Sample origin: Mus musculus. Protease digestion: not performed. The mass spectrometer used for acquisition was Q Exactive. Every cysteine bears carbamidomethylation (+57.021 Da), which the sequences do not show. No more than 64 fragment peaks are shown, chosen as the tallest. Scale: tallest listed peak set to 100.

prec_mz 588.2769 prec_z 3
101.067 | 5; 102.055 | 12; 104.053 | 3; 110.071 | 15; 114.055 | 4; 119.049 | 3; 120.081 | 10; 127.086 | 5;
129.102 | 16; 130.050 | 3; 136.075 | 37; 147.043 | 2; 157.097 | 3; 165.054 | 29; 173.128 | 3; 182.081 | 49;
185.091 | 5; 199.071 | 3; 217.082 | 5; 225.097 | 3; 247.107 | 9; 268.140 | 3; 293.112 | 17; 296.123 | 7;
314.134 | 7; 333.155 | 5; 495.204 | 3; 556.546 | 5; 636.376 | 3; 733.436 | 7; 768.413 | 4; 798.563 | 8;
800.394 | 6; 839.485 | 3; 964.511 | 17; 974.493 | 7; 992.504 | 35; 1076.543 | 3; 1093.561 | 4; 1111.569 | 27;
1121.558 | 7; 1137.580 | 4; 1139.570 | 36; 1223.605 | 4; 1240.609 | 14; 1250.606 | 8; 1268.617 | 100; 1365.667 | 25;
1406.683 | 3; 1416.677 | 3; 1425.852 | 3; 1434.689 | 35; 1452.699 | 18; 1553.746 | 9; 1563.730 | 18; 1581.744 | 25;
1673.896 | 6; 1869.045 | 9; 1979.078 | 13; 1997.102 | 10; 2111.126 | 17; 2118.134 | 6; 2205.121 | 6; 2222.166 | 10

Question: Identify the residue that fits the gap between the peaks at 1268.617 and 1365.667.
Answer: Gap of 97.050 observed, consistent with residue mass 97.053 for proline (P).

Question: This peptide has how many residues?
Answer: The peptide has 15 residues.

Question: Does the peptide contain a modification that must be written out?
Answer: Yes. Present: cyclisation to pyroglutamate on the N-terminus.

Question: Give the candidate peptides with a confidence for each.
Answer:
1) [Gln->pyro-Glu]-QRAKVAMSHFEPSEY, very strong, 99%

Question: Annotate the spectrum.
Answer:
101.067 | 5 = n/a; 102.055 | 12 = immonium E; 104.053 | 3 = immonium M; 110.071 | 15 = immonium H; 114.055 | 4 = n/a; 119.049 | 3 = n/a; 120.081 | 10 = immonium F; 127.086 | 5 = n/a;
129.102 | 16 = n/a; 130.050 | 3 = n/a; 136.075 | 37 = immonium Y; 147.043 | 2 = n/a; 157.097 | 3 = internal-PS-CO; 165.054 | 29 = n/a; 173.128 | 3 = n/a; 182.081 | 49 = y1;
185.091 | 5 = internal-PS; 199.071 | 3 = internal-SE-H2O; 217.082 | 5 = internal-SE; 225.097 | 3 = internal-SH; 247.107 | 9 = n/a; 268.140 | 3 = b2; 293.112 | 17 = y2-H2O; 296.123 | 7 = internal-EPS-H2O;
314.134 | 7 = internal-EPS; 333.155 | 5 = n/a; 495.204 | 3 = y4; 556.546 | 5 = n/a; 636.376 | 3 = n/a; 733.436 | 7 = n/a; 768.413 | 4 = b7; 798.563 | 8 = n/a;
800.394 | 6 = n/a; 839.485 | 3 = n/a; 964.511 | 17 = a9; 974.493 | 7 = b9-H2O; 992.504 | 35 = b9; 1076.543 | 3 = n/a; 1093.561 | 4 = n/a; 1111.569 | 27 = n/a;
1121.558 | 7 = b10-H2O; 1137.580 | 4 = n/a; 1139.570 | 36 = b10; 1223.605 | 4 = n/a; 1240.609 | 14 = n/a; 1250.606 | 8 = b11-H2O; 1268.617 | 100 = b11; 1365.667 | 25 = b12;
1406.683 | 3 = n/a; 1416.677 | 3 = n/a; 1425.852 | 3 = n/a; 1434.689 | 35 = b13-H2O; 1452.699 | 18 = b13; 1553.746 | 9 = a14; 1563.730 | 18 = b14-H2O; 1581.744 | 25 = b14;
1673.896 | 6 = n/a; 1869.045 | 9 = n/a; 1979.078 | 13 = n/a; 1997.102 | 10 = n/a; 2111.126 | 17 = n/a; 2118.134 | 6 = n/a; 2205.121 | 6 = n/a; 2222.166 | 10 = n/a

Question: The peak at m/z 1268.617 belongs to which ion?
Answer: The peak at m/z 1268.617 belongs to b11, i.e. the first 11 residues (QRAKVAMSHFE), charge 1+.

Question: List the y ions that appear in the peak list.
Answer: y1 and y4.

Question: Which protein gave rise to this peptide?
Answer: Aconitate hydratase, mitochondrial (Aco2, Q99KI0), residues 28 to 42.

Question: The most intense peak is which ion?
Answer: That peak, m/z 1268.617, is b11: the first 11 residues (QRAKVAMSHFE), charge 1+.